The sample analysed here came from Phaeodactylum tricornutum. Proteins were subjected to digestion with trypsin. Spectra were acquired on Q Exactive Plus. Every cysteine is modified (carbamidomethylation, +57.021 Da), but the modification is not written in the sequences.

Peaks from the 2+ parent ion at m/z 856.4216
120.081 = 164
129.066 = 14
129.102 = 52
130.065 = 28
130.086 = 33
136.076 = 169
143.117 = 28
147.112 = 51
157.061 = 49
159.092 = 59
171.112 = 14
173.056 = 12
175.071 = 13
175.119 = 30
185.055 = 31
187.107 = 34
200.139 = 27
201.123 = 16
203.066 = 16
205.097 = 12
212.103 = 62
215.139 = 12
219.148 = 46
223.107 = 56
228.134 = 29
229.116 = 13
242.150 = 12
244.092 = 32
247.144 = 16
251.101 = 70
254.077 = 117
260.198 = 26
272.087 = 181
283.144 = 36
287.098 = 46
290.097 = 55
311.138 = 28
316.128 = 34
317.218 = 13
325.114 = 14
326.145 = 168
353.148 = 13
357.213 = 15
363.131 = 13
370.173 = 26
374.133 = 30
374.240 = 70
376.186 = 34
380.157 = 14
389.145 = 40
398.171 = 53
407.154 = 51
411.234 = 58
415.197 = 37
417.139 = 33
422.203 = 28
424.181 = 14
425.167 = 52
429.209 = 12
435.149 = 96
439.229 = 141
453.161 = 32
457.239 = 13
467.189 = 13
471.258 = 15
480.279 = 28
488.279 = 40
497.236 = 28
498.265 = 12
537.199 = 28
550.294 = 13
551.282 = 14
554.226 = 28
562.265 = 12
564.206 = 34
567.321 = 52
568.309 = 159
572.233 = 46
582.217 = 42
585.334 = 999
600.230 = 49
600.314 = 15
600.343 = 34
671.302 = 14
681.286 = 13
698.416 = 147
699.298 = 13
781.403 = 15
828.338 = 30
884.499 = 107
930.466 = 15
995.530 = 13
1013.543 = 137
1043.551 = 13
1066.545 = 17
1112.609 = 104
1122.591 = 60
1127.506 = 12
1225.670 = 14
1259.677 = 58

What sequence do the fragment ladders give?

The precursor, m/z 856.4216 with charge state 2+, has neutral mass 1710.829 Da.

y ladder, read from the C-terminal end, beginning with water plus a proton (19.018):
y1 147.112: +128.094 = K
y2 260.198: +113.086 = L/I
y3 374.240: +114.042 = N
y4 488.279: +114.039 = N
y5 585.334: +97.055 = P
y6 698.416: +113.082 = L/I
y7 884.499: +186.083 = W
y8 1013.543: +129.044 = E
y9 1112.609: +99.066 = V
y10 1259.677: +147.068 = F
Subtracting the last y ion from MH+: 452.16 = a gap of unknown composition

b ladder, starting at 1.007 for a proton, read from the N-terminus:
b2 203.066: +202.059 = possibly A + M, or D + S (order not shown)
b3 290.097: +87.031 = S
b4 453.161: +163.064 = Y
b5 600.230: +147.069 = F
b6 699.298: +99.068 = V
b7 828.338: +129.040 = E
b9 1127.506: +299.168 = possibly L/I + W (order not shown)

Reading, N- to C-terminus: {202.059}SYFVEWLPNNLK (unresolved stretches are given as masses). Mass does not tell L from I, so L stands for either.

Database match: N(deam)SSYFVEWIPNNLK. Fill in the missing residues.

202.059 = N(deam)S (calculated 202.059)
Whole peptide: calculated 1710.825 Da, measured 1710.829.

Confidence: 0.99
Peak assignments: 585.334 is y5, 272.087 is b3-18, 136.076 is immonium Y, 326.145 is internal PNN, 120.081 is immonium F, 568.309 is y5-17, 698.416 is y6, 439.229 is internal IPNN, 1013.543 is y8, 884.499 is y7, 1112.609 is y9, 435.149 is b4-18, 374.240 is y3, 251.101 is internal SY, 212.103 is internal PN, 159.092 is immonium W, 1259.677 is y10, 223.107 is internal SY-28, 290.097 is b3, 398.171 is internal SYF, 129.102 is y1-18, 425.167 is a4, 147.112 is y1, 600.230 is b5, 219.148 is internal FV-28, 572.233 is a5, 582.217 is b5-18, 488.279 is y4, 415.197 is internal VEW, 283.144 is internal YF-28, 316.128 is internal EW, 376.186 is internal FVE, 130.086 is y1-17, 453.161 is b4, 185.055 is b2-18, 828.338 is b7, 228.134 is internal NL, 497.236 is internal SYFV, 311.138 is internal YF, 200.139 is internal NL-28, 260.198 is y2, 203.066 is b2, 247.144 is internal FV, 201.123 is internal VE-28, 471.258 is y4-17, 357.213 is y3-17, 671.302 is a6, 995.530 is y8-18, 681.286 is b6-18, 699.298 is b6, 175.071 is a2, 229.116 is internal VE, 498.265 is y8-18^2+, 562.265 is internal FVEW, 1127.506 is b9